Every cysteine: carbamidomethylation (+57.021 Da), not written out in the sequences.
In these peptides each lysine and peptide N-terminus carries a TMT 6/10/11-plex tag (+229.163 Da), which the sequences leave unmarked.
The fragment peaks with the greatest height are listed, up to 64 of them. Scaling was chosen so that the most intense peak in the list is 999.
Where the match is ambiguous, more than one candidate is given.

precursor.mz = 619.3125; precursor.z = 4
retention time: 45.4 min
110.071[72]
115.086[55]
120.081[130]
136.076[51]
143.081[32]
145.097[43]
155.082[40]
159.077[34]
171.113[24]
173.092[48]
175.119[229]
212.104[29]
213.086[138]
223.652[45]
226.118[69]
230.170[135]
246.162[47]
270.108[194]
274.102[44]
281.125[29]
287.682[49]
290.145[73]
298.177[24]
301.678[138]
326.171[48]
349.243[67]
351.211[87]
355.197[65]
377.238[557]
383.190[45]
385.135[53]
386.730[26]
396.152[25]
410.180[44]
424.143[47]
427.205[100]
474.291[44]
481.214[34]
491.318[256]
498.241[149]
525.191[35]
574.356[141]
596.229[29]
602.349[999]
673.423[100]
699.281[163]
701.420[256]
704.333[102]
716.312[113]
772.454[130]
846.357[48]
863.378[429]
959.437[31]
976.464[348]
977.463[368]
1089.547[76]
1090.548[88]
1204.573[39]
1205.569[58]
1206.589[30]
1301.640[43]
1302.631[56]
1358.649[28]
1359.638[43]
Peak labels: 110.071 = H immonium, 115.086 = internal AA-28, 120.081 = F immonium, 143.081 = internal AA, 145.097 = internal AT-28, 155.082 = internal GP, 159.077 = internal TG, 171.113 = internal VA, 173.092 = internal AT, 175.119 = y1, 213.086 = internal PD, 226.118 = internal PQ, 230.170 = cleaved tag, 270.108 = internal DGP, 274.102 = internal TGD, 290.145 = y2, 326.171 = internal PDI, 349.243 = a1, 377.238 = b1, 383.190 = internal GPDI, 385.135 = internal DGPD, 410.180 = y3-17, 427.205 = y3, 474.291 = b2, 481.214 = y4-17, 498.241 = y4, 574.356 = a3, 602.349 = b3, 673.423 = a4, 699.281 = y5-17, 701.420 = b4, 716.312 = y5, 772.454 = b5, 846.357 = y6-17, 863.378 = y6, 959.437 = y7-17, 976.464 = y7, 977.463 = y7 isotope, 1089.547 = y8, 1090.548 = y8 isotope, 1204.573 = y9, 1205.569 = y9 isotope, 1358.649 = y11
Likeliest peptide: FPQVAATGDGPDIIFW[+31.9898]AHDR - highly likely, 90%
Calculated monoisotopic mass: 2473.2229 Da; Mass error: -0.8 ppm; Intensity explained: 82%; Bonds covered: 15 of 19; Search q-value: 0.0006; Observed mass: 2473.221 Da; Order not fixed by the main ion series: A6-D9, G10-P11

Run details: Sample organism: Homo sapiens. The sample: material: vitreous humor. The digesting enzyme was trypsin. Acquisition details: instrument Orbitrap Exploris 480, fragmentation HCD.